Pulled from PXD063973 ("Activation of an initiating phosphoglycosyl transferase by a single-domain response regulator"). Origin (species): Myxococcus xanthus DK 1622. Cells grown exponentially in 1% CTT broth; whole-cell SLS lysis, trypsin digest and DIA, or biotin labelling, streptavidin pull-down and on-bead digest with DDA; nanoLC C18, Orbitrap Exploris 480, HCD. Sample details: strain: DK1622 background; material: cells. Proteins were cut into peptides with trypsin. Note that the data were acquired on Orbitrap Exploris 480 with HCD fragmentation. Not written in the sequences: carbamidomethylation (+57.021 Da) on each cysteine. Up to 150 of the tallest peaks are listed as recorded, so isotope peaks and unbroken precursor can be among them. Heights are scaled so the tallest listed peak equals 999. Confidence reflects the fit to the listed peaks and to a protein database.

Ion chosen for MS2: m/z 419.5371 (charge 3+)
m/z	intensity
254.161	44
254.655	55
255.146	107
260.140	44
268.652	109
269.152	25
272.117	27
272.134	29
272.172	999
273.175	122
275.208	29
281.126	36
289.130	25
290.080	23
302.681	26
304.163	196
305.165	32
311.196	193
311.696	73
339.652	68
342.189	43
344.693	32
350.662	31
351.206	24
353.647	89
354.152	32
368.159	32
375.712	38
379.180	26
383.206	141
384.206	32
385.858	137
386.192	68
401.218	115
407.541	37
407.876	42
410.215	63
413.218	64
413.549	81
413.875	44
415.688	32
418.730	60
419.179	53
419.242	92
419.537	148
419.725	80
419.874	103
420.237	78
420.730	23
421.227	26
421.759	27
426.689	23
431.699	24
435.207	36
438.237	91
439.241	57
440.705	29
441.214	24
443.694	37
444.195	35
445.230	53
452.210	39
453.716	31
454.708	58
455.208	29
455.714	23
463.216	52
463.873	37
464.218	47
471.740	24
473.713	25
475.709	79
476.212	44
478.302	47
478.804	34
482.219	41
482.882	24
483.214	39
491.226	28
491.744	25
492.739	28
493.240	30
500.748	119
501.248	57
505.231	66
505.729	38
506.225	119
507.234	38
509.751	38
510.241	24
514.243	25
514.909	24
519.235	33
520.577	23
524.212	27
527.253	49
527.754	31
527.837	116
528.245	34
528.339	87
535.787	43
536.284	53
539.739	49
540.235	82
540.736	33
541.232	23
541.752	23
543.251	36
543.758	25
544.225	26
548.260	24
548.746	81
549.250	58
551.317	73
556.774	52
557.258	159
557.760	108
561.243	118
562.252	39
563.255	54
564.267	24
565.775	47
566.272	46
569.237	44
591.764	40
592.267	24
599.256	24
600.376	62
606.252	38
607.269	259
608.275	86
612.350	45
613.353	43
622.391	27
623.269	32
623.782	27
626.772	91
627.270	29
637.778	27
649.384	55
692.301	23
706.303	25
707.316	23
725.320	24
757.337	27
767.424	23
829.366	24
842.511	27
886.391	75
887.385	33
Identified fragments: 351.206 -> y3 | 438.237 -> y4 | 551.317 -> y5 | 344.693 -> y6^2 | 445.230 -> y9^2 | 509.751 -> y10^2 | 385.858 -> y11^3 | 368.159 -> b3 | 569.237 -> b6 | 706.303 -> b7 | 353.647 -> b7^2 | 453.716 -> b9^2 | 482.219 -> b10^2 | 500.748 -> y10-H2O^2 | 419.537 -> precursor^3 | 386.192 -> y11^3 isotope | 419.874 -> precursor^3 isotope | 439.241 -> y4 isotope | 501.248 -> y10-H2O^2 isotope
Plausible peptides: {"THEGGSHLSGFK": 0.45}
Observed mass: 1255.589 Da